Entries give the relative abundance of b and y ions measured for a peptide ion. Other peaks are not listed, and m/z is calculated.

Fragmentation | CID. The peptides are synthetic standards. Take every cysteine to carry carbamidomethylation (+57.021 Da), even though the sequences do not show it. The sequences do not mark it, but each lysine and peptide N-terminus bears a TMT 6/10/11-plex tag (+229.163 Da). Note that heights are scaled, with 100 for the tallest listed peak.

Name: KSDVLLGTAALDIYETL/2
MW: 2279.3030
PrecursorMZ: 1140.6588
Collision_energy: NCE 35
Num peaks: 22
587.428 2 b1
636.900 5 b8^2
672.419 7 b9^2
707.937 24 b10^2
764.479 11 b11^2
789.487 11 b3
821.993 100 b12^2
878.535 30 b13^2
888.555 4 b4
937.488 1 y8
960.066 16 b14^2
1001.640 8 b5
1024.588 31 b15^2
1075.111 14 b16^2
1114.724 12 b6
1171.745 3 b7
1272.793 4 b8
1343.830 5 b9
1414.867 6 b10
1527.951 5 b11
1642.978 4 b12
1756.062 2 b13

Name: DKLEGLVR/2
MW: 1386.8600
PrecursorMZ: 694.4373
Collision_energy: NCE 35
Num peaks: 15
345.197 8 b1
444.293 31 y4
472.794 4 b4^2
501.305 3 b5^2
522.342 100 y7^2
557.847 14 b6^2
573.336 2 y5
607.381 21 b7^2
702.455 2 b2
815.539 4 b3
944.582 25 b4
1001.603 1 b5
1043.677 9 y7
1114.687 5 b6
1213.756 15 b7

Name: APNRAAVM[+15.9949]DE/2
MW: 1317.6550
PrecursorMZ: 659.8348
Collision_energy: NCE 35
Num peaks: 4
301.207 18 b1
455.277 9 b7^2
586.308 100 b9^2
1018.462 18 y9

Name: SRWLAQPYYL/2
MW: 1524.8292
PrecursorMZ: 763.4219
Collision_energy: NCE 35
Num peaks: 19
295.165 6 y2
422.256 3 b5^2
458.229 2 y3
473.303 3 b2
486.285 24 b6^2
534.811 19 b7^2
555.281 18 y4
605.324 1 y9^2
616.343 100 b8^2
659.383 2 b3
683.340 26 y5
697.875 73 b9^2
754.377 10 y6
772.467 4 b4
843.504 14 b5
971.562 65 b6
1053.540 1 y8
1209.641 1 y9
1231.678 10 b8

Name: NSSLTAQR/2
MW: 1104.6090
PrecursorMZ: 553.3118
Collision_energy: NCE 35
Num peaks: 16
175.119 34 y1
294.677 2 y5^2
303.178 8 y2
338.193 5 y6^2
344.213 42 b1
374.215 15 y3
431.245 26 b2
475.262 53 y4
518.277 100 b3
588.346 13 y5
631.361 60 b4
675.378 16 y6
732.409 85 b5
762.410 50 y7
803.446 58 b6
931.505 77 b7

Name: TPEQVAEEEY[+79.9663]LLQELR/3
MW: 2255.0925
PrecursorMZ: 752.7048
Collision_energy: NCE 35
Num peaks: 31
273.156 1 y4^2
288.203 19 y2
329.698 4 y5^2
331.218 6 b1
386.240 3 y6^2
417.246 70 y3
428.271 9 b2
507.755 6 y7^2
545.304 87 y4
557.313 16 b3
572.276 10 y8^2
636.797 11 y9^2
658.388 33 y5
685.372 23 b4
701.319 13 y10^2
771.472 13 y6
784.440 31 b5
786.371 4 y12^2
850.401 4 y13^2
855.477 33 b6
914.922 4 y14^2
963.448 4 y15^2
984.520 100 b7
1014.502 14 y7
1113.562 16 b8
1143.545 9 y8
1242.605 3 b9
1272.587 1 y9
1485.635 4 b10
1598.719 6 b11
1711.803 6 b12

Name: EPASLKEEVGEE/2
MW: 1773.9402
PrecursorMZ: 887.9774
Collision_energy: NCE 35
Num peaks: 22
359.213 29 b1
456.266 2 b2
527.303 4 b3
542.842 9 b6^2
607.363 22 b7^2
614.335 7 b4
624.830 1 y9^2
671.885 76 b8^2
691.278 2 y6
708.875 9 y11^2
721.419 35 b9^2
727.419 8 b5
749.930 31 b10^2
814.451 100 b11^2
1048.536 9 y7
1084.677 5 b6
1161.620 5 y8
1213.719 3 b7
1248.652 8 y9
1319.689 2 y10
1342.762 2 b8
1416.742 54 y11

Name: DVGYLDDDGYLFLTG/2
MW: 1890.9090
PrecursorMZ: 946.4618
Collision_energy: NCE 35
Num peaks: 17
437.239 17 y4
444.266 8 b2
550.324 17 y5
664.350 17 b4
713.387 8 y6
770.408 8 y7
777.434 50 b5
885.435 17 y8
892.461 25 b6
1007.488 17 b7
1115.489 17 y10
1122.515 17 b8
1179.537 25 b9
1228.573 8 y11
1342.600 100 b10
1455.684 100 b11
1602.753 58 b12